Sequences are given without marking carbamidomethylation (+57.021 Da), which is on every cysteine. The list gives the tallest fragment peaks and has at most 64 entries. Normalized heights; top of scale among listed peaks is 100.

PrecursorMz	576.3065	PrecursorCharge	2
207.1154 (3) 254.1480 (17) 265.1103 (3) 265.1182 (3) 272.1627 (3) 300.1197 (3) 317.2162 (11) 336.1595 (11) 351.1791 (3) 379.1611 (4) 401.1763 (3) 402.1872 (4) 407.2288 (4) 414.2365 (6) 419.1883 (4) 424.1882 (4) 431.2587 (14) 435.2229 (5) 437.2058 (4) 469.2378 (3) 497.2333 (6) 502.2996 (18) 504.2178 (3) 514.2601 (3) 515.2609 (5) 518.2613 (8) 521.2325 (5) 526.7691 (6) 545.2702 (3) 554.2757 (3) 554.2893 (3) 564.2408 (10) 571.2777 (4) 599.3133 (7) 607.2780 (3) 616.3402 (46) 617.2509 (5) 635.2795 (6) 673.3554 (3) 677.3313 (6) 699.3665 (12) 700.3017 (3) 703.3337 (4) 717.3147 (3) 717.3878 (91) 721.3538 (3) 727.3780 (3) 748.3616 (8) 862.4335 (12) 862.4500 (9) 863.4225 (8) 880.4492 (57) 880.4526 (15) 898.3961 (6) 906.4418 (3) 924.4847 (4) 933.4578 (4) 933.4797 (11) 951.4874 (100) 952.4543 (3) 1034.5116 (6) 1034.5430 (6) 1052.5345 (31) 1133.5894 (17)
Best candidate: VTAYTNANLGK
Confidence: 99%
Could also be: nothing close
Chemical formula: C50H82N14O17
Cleavages seen: 8 of 10
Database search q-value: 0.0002
From protein: S-layer protein (rsaA, P35828)
Location: 9-19
Organism: Caulobacter vibrioides
Measured neutral mass: 1150.598 Da
Peptide ends: one end was not made by the enzyme
Peaks accounted for: 317.2162 -> y3, 431.2587 -> y4, 502.2996 -> y5, 616.3402 -> y6, 717.3878 -> y7, 880.4526 -> y8, 951.4874 -> y9, 1052.5345 -> y10, 526.7691 -> y10++, 272.1627 -> b3, 435.2229 -> b4, 721.3538 -> b7, 414.2365 -> y4-NH3, 599.3133 -> y6-NH3, 699.3665 -> y7-H2O, 862.4335 -> y8-H2O, 863.4225 -> y8-NH3, 933.4797 -> y9-H2O, 1034.5116 -> y10-H2O, 254.1480 -> b3-H2O, 518.2613 -> b5-H2O, 703.3337 -> b7-H2O, 407.2288 -> a4, 265.1182 -> internal YT, 379.1611 -> internal YTN, 401.1763 -> internal TNAN, 437.2058 -> internal TAYT

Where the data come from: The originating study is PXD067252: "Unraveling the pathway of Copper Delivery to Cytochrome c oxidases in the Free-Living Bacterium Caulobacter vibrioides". The specimen is from Caulobacter vibrioides NA1000. Recorded for this sample: strain: NA1000; material: whole cells. The digest was prepared with trypsin. Acquired on timsTOF Pro.